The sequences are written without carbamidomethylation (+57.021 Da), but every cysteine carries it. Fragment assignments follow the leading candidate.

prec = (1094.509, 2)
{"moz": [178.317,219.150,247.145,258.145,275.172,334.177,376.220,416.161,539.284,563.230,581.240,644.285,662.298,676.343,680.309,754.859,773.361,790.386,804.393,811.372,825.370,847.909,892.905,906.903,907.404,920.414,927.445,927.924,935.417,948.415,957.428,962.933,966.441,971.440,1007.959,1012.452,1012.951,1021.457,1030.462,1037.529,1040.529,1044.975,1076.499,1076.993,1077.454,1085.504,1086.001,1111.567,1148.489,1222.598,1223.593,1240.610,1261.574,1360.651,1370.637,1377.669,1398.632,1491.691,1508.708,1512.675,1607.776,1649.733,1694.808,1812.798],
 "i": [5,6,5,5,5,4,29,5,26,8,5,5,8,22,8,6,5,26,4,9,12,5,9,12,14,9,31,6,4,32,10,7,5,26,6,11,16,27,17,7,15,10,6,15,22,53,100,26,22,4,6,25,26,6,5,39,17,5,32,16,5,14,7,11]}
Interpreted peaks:
a_2	219.150
b_2	247.145
y_2-NH3	258.145
y_2	275.172
b_3	334.177
y_3	376.220
y_4	539.284
b_5-H2O	563.230
b_5	581.240
b_6-H2O	662.298
y_5	676.343
b_6	680.309
y_12++	754.859
y_6-NH3	773.361
y_6	790.386
y_13++	804.393
b_14++	825.370
y_14++	847.909
b_15++	906.903
b_15++ iso1	907.404
a_8	920.414
y_7	927.445
y_15++	927.924
b_8	948.415
b_16++	957.428
y_16-NH3++	962.933
y_16++	971.440
b_17-H2O++	1012.452
b_17-NH3++	1012.951
b_17++	1021.457
y_8	1040.529
y_17++	1044.975
b_9	1077.454
precursor-H2O++	1085.504
precursor-NH3++	1086.001
y_9	1111.567
b_10	1148.489
y_10-H2O	1222.598
y_10-NH3	1223.593
y_10	1240.610
b_11	1261.574
y_11-NH3	1360.651
a_12	1370.637
y_11	1377.669
b_12	1398.632
y_12-NH3	1491.691
y_12	1508.708
b_13	1512.675
y_13	1607.776
b_14	1649.733
y_14	1694.808
b_15	1812.798
Proposed sequence: VFSCSVMHEALHNHYTQK - 0.99
PTMs: only the fixed ones; Explained intensity: 90%; Backbone bonds with an ion: 17 of 17; Neutral mass: 2187.003 Da; Residues whose order the peaks leave open: none

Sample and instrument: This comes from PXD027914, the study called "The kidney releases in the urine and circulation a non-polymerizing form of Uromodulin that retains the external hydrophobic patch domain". Sample source (organism): Homo sapiens. Recorded for this sample: method: Orbitrap Fusion Lumos, trypsin digest, EThcD. The proteins were cleaved with trypsin. MS2 fragmentation method: HCD.